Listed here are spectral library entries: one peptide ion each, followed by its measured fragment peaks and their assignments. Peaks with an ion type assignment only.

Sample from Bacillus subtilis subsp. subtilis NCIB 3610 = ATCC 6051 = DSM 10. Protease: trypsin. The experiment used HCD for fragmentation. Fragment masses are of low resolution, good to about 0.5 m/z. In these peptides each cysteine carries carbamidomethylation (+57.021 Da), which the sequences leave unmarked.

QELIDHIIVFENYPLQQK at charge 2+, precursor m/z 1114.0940
257.2	13	y(2)-H2O
258.1	30	b(2)
275.2	15	y(2)
353.2	10	b(3)-H2O
354.2	11	b(3)-NH3
371.2	22	b(3)
385.2	19	y(3)-H2O
403.2	10	y(3)
613.2	84	y(5)
614.3	44	y(5) 13C
719.3	35	b(6)-NH3
720.3	13	b(6)-NH3 13C
736.2	27	b(6)
737.3	16	b(6) 13C
776.3	12	y(6)
849.3	23	b(7)
962.4	11	b(8)
1044.5	14	b(9)-NH3
1061.6	11	b(9)
1106.0	100	p-NH3^2
1166.6	14	y(9)
Match probability: 99%

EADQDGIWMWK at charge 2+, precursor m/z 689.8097
201.1	40	b(2)
288.1	48	a(3)
315.1	38	y(2)-H2O
333.2	100	y(2)
444.2	37	b(4)
464.1	64	y(3)
650.2	72	y(4)
651.1	31	y(4) 13C
680.9	53	p-H2O^2
820.4	41	y(6)
Match probability: 99%

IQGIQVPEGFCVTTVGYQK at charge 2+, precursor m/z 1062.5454
242.1	42	b(2)
275.1	7	y(2)
282.2	12	b(3)-NH3
299.1	100	b(3)
384.2	19	a(4)
412.2	22	b(4)
438.2	7	y(3)
495.1	31	y(4)
523.2	10	b(5)-NH3
540.2	15	b(5)
594.3	24	y(5)
611.3	12	a(6)
639.2	18	b(6)
640.4	6	b(6) 13C
678.3	7	y(6)-NH3
695.2	16	y(6)
743.4	12	y(13)^2
796.4	16	y(7)
1055.4	9	y(9)
Match probability: 99%

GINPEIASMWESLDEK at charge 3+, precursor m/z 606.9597
276.1	50	y(2)
285.1	22	b(3)
391.1	40	y(3)
504.3	24	y(4)
550.2	30	b(10)^2
591.1	100	y(5)
592.2	26	y(5) 13C
598.1	25	y(10)^2
702.2	23	y(6)-H2O
720.2	96	y(6)
721.2	27	y(6) 13C
906.3	96	y(7)
907.4	27	y(7) 13C
1124.4	29	y(9)
1195.6	23	y(10)
Match probability: 99%